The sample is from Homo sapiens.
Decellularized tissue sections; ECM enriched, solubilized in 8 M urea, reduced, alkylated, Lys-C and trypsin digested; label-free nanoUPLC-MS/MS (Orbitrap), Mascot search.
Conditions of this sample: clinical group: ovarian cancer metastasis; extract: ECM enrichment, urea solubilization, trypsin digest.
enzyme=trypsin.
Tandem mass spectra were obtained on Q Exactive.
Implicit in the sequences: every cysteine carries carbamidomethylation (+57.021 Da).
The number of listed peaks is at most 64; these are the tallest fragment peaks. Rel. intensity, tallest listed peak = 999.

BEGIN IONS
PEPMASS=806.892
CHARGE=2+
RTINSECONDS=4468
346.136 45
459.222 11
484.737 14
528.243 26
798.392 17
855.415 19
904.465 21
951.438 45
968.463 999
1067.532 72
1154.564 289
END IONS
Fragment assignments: 346.136 b4, 459.222 b5, 484.737 y10++, 528.243 b6-H2O, 798.392 y8, 855.415 y9, 951.438 y10-NH3, 968.463 y10, 1067.532 y11, 1154.564 y12
Likeliest peptide: [Carbamyl]-STGGISVP[Oxidation]GPMGPSGPR
How sure: uncertain
Precursor neutral mass: 1611.769 Da